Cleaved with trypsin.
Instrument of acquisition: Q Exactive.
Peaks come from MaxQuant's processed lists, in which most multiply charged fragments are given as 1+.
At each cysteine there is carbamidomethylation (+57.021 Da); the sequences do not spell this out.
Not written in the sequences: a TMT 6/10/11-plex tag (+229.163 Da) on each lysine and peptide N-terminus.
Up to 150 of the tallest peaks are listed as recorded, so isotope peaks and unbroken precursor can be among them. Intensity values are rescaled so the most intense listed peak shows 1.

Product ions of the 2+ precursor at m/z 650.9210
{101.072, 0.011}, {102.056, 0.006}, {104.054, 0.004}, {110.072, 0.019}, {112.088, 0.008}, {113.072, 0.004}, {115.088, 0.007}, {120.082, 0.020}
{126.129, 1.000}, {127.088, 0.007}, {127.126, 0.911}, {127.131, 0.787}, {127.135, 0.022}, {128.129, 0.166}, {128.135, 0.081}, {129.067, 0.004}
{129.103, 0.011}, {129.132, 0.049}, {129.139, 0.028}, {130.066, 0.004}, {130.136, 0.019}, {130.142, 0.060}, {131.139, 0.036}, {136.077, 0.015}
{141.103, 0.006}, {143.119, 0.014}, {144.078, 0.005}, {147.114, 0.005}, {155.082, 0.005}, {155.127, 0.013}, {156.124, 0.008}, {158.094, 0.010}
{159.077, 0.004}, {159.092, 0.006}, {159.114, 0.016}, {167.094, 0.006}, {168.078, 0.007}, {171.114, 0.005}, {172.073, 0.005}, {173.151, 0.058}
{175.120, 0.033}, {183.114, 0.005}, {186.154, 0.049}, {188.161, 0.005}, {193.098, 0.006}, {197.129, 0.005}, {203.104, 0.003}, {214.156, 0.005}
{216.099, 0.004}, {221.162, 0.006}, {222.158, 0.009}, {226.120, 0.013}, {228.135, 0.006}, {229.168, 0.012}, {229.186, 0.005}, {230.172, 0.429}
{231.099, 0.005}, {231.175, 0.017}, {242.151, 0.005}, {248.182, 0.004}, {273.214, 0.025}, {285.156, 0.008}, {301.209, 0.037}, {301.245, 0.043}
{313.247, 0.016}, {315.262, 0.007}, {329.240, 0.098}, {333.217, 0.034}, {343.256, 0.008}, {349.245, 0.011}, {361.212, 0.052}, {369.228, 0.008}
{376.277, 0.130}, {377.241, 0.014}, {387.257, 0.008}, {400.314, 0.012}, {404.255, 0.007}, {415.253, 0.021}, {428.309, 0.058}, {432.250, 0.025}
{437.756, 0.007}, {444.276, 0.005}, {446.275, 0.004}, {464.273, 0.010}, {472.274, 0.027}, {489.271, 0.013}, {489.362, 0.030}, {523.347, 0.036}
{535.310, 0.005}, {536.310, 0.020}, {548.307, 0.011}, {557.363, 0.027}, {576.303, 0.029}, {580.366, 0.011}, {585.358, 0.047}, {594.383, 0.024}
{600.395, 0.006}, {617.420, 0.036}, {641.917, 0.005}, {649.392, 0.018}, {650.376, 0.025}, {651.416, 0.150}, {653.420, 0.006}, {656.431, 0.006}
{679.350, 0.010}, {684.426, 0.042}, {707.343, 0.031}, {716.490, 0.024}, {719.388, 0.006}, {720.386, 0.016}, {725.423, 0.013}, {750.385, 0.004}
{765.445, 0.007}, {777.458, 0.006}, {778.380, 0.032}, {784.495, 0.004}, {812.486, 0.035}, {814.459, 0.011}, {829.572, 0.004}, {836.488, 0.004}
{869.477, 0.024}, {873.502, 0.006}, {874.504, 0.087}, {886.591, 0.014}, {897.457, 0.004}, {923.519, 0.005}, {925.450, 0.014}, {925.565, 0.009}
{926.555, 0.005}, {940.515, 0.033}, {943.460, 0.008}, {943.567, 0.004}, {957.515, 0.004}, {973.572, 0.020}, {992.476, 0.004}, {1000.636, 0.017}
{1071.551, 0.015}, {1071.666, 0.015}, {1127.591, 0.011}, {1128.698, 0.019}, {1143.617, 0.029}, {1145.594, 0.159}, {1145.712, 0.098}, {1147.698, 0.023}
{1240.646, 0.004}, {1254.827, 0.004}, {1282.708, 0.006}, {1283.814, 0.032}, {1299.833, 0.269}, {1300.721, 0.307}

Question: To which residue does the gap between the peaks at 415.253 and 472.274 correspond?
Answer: Observed difference: 57.021. Matching residue: glycine (G). Residue mass: 57.021.

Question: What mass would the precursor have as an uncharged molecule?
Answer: 1299.827 Da. Working: subtract the proton mass 1.00728 from the m/z, then multiply by 2.

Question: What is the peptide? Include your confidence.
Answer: ANGLVQLK (99%)

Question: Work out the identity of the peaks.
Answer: reporter (126.129) | reporter (127.126) | reporter (127.131) | whole tag (230.172) | reporter (128.129) | y1+ (376.277) | reporter (128.135) | reporter (130.142) | reporter (129.132) | b4+ (585.358) | b5+ (684.426) | b1+ (301.209) | reporter (131.139) | y3+ (617.420) | b6+ (812.486) | y2+ (489.362) | reporter (129.139) | b3+ (472.274) | a4+ (557.363) | a1+ (273.214) | y4+ (716.490) | reporter (127.135) | b2+ (415.253) | reporter (130.136) | y7+ (1000.636) | whole tag 13C (231.175) | y6+ (886.591) | Q immonium (101.072) | b7+ (925.565) | a2+ (387.257) | a5+ (656.431) | y3-NH3+ (600.395) | precursor-H2O++ (641.917) | a3+ (444.276) | a6+ (784.495) | y5+ (829.572)

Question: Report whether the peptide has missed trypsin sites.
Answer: No.

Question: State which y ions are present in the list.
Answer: y1, y2, y3, y4, y5, y6 and y7.

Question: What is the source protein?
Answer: Phosphoserine aminotransferase (serC, Q0KDI3), residues 355 to 362.